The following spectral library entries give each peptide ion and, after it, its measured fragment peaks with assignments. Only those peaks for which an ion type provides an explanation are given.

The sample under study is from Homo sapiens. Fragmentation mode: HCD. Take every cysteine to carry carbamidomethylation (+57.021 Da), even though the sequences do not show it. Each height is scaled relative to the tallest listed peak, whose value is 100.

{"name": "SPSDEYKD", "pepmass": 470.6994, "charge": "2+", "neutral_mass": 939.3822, "mass": [134.0450, 136.0764, 157.0975, 185.0564, 185.0926, 203.0667, 254.1140, 262.1404, 272.1260, 292.1665, 300.1196, 332.1106, 369.1408, 387.1516, 425.2035, 429.1617, 495.1718, 498.1815, 516.1946, 536.2360, 554.2471, 651.2654, 661.2526, 669.2719, 679.2607, 738.2928, 756.3046, 853.3542], "i": [14, 4, 100, 2, 82, 10, 3, 30, 10, 25, 5, 18, 4, 8, 33, 9, 13, 3, 5, 10, 21, 5, 9, 17, 12, 12, 95, 9], "annotation": ["y1", "imm Y", "a2", "int SD-H2O", "b2", "int SD", "b3-H2O", "y2", "b3", "int YK", "int PSD", "int SDE", "b4-H2O", "b4", "y3", "int PSDE", "int SDEY", "b5-H2O", "b5", "y4-H2O", "y4", "y5-H2O", "b6-H2O", "y5", "b6", "y6-H2O", "y6", "y7"]}
ID confidence: very high, 99%

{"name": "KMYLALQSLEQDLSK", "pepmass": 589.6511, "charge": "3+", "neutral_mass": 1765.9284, "mass": [129.1024, 136.0760, 147.1128, 173.1292, 201.1242, 234.1451, 242.1499, 347.2292, 462.2536, 536.2940, 572.3065, 607.3293, 710.8624, 719.3568, 720.4089, 832.4372, 919.4772], "i": [43, 15, 10, 8, 9, 16, 8, 8, 11, 8, 8, 79, 9, 100, 42, 18, 60], "annotation": ["y1-H2O", "imm Y", "y1", "int SL-CO", "int SL", "y2", "int LQ", "y3", "y4", "b4", "y5-H2O", "b5", "b12^2", "y6", "b6", "y7", "y8"]}
ID confidence: very high, 99%

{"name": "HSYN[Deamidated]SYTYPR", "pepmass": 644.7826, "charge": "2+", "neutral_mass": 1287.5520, "mass": [110.0715, 136.0754, 197.1028, 225.0980, 255.1438, 272.1708, 279.0950, 388.1609, 435.2349, 536.2775, 635.7777, 636.2777, 786.3779, 901.4059, 1064.4695, 1133.4851, 1151.5009], "i": [100, 8, 6, 55, 8, 8, 6, 4, 5, 6, 53, 57, 48, 23, 54, 6, 73], "annotation": ["imm H", "imm Y", "a2", "b2", "y2-NH3", "y2", "int YN[Deamidated]", "b3", "y3", "y4", "p-H2O^2", "p-H2O^2 isotope", "y6", "y7", "y8", "y9-H2O", "y9"]}
ID confidence: very high, 99%